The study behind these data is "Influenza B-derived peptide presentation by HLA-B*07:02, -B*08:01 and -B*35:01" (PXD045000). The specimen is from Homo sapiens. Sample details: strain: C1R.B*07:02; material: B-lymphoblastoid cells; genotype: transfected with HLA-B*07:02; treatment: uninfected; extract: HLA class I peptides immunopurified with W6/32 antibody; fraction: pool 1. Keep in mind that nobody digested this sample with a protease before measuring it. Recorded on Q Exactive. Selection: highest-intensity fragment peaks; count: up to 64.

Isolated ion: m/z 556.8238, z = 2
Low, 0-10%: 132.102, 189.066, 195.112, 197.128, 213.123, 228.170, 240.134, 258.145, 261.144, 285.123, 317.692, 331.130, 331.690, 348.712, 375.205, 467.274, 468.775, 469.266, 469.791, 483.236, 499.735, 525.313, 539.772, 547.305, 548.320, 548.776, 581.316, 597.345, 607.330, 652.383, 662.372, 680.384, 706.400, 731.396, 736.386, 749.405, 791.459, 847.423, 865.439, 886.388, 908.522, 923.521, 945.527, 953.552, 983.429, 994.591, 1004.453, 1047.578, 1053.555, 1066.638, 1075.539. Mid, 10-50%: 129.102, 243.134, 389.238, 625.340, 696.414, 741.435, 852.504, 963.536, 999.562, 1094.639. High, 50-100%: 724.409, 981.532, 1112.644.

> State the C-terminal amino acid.
L/I = leucine or isoleucine.

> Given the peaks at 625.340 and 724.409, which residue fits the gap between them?
For a gap of 99.069, the match is valine (V), with residue mass 99.068.

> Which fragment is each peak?
132.102 -> y_1 | 228.170 -> int(VK) | 240.134 -> int(KE-H2O) | 243.134 -> y_2-H2O | 258.145 -> int(KE) | 261.144 -> y_2 | 389.238 -> y_3 | 467.274 -> b_5 | 597.345 -> a_7 | 607.330 -> b_7-H2O | 625.340 -> b_7 | 696.414 -> a_8 | 706.400 -> b_8-H2O | 724.409 -> b_8 | 852.504 -> b_9 | 963.536 -> b_10-H2O | 1112.644 -> parent

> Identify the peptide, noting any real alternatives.
APRAAGTVKEL (99%)

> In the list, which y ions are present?
y1, y2 and y3.

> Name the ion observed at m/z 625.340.
The m/z 625.340 peak is b_7, meaning the first 7 residues (APRAAGT), charge 1+.

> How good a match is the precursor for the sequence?
Error in ppm: -1.7 (calculated m/z 556.8248).

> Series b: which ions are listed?
b5, b7, b8 and b9.